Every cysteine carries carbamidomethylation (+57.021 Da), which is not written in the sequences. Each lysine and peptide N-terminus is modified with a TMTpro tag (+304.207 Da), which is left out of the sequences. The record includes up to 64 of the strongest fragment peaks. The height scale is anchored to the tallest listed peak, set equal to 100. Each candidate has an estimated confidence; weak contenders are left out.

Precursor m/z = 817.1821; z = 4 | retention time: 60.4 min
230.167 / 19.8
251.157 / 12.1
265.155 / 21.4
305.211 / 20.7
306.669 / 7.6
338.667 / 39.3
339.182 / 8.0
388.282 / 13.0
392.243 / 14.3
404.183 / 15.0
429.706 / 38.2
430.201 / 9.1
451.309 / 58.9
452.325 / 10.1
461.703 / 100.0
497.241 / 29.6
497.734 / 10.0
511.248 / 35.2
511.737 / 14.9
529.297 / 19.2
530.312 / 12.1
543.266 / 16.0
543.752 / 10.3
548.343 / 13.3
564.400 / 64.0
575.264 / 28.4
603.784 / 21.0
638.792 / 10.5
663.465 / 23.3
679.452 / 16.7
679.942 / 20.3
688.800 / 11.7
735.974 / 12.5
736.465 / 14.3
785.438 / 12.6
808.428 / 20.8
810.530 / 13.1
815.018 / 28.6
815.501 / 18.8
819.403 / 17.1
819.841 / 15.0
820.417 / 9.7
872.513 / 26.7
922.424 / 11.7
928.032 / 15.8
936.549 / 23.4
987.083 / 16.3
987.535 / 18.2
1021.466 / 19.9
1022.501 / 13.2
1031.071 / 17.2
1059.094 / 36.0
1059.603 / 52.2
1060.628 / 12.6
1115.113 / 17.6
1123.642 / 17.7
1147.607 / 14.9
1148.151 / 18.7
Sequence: SHM(ox)MDVQGSTQDSAIKDFVLK - moderate, 75%; else SHMM(ox)DVQGSTQDSAIKDFVLK - very weak, 25%
From protein: Protein disulfide-isomerase A4 (PDIA4, P13667) | Position in protein: 371-391 | Taxon: Homo sapiens | Observed mass: 3264.699 Da
Matched peaks (best match):
230.167 / 19.8 = unassigned
251.157 / 12.1 = unassigned
265.155 / 21.4 = b2++
305.211 / 20.7 = whole tag
306.669 / 7.6 = unassigned
338.667 / 39.3 = b3++
339.182 / 8.0 = unassigned
388.282 / 13.0 = unassigned
392.243 / 14.3 = b1
404.183 / 15.0 = b4++
429.706 / 38.2 = unassigned
430.201 / 9.1 = unassigned
451.309 / 58.9 = y1
452.325 / 10.1 = unassigned
461.703 / 100.0 = b5++
497.241 / 29.6 = unassigned
497.734 / 10.0 = unassigned
511.248 / 35.2 = b6++
511.737 / 14.9 = unassigned
529.297 / 19.2 = b2
530.312 / 12.1 = unassigned
543.266 / 16.0 = unassigned
543.752 / 10.3 = unassigned
548.343 / 13.3 = unassigned
564.400 / 64.0 = y2
575.264 / 28.4 = b7++
603.784 / 21.0 = b8++
638.792 / 10.5 = b9-NH3++
663.465 / 23.3 = y3
679.452 / 16.7 = unassigned
679.942 / 20.3 = unassigned
688.800 / 11.7 = b10-H2O++
735.974 / 12.5 = y7++
736.465 / 14.3 = unassigned
785.438 / 12.6 = unassigned
808.428 / 20.8 = unassigned
810.530 / 13.1 = y4
815.018 / 28.6 = y9++
815.501 / 18.8 = unassigned
819.403 / 17.1 = b17+++
819.841 / 15.0 = unassigned
820.417 / 9.7 = unassigned
872.513 / 26.7 = y10++
922.424 / 11.7 = b5
928.032 / 15.8 = y11-NH3++
936.549 / 23.4 = y11++
987.083 / 16.3 = y12++
987.535 / 18.2 = unassigned
1021.466 / 19.9 = b6
1022.501 / 13.2 = unassigned
1031.071 / 17.2 = unassigned
1059.094 / 36.0 = y14++
1059.603 / 52.2 = y14++ isotope
1060.628 / 12.6 = unassigned
1115.113 / 17.6 = unassigned
1123.642 / 17.7 = unassigned
1147.607 / 14.9 = unassigned
1148.151 / 18.7 = unassigned

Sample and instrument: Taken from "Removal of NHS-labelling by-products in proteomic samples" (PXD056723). Species in the dataset: Homo sapiens and Bos taurus. Sample conditions: strain: Expi293; material: cell line tryptic peptides; treatment: Tris quench. Digestion: trypsin. Instrument and fragmentation method: Orbitrap Ascend, HCD.